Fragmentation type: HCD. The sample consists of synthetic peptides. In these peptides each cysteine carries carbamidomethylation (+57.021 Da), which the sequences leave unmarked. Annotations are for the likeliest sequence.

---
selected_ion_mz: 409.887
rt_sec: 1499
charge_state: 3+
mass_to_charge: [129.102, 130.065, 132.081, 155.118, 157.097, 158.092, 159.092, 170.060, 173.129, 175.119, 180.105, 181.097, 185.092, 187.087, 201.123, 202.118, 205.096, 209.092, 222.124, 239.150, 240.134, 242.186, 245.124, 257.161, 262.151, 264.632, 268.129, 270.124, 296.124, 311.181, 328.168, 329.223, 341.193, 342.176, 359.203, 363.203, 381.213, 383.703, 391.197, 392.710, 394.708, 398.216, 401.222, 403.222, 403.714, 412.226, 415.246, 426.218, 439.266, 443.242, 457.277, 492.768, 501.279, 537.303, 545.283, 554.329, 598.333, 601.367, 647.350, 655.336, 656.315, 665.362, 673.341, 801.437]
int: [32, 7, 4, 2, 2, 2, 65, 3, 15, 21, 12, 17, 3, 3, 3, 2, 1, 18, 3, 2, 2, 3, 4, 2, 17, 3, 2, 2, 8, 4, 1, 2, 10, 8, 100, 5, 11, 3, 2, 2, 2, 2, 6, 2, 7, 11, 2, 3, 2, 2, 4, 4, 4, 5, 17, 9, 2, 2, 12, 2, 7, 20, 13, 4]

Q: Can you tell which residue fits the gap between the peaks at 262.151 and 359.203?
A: The interval measures 97.052 and matches proline (P), residue mass 97.053.

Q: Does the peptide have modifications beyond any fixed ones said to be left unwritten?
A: The answer is no.

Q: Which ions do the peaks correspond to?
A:
ion	m/z
int(PS-CO)	157.10
y1-NH3	158.09
immonium W	159.09
int(SL-CO)	173.13
y1	175.12
y3^2+	180.11
int(PS)	185.09
int(SL)	201.12
b2-H2O	209.09
int(LK)	242.19
y2-NH3	245.12
int(KQ)	257.16
y2	262.15
y4-NH3^2+	264.63
b3-H2O	296.12
y5-H2O^2+	328.17
y3-H2O	341.19
y3-NH3	342.18
y3	359.20
y6-NH3^2+	392.71
y6^2+	401.22
int(KQW)	443.24
int(SLKQ)	457.28
y8-NH3^2+	492.77
y8^2+	501.28
b5-H2O	537.30
y4	545.28
int(PSLKQ)	554.33
y5-H2O	655.34
y5-NH3	656.32
b6-H2O	665.36
y5	673.34
y6	801.44

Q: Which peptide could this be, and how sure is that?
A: EPSLKQWPSR - near certain

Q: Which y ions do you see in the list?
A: y1, y2, y3, y4, y5, y6 and y8.

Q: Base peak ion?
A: At m/z 359.203 the ion is y3, which denotes the last 3 residues (PSR), charge 1+.

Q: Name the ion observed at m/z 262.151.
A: m/z 262.151 represents y2, namely the last 2 residues (SR), charge 1+.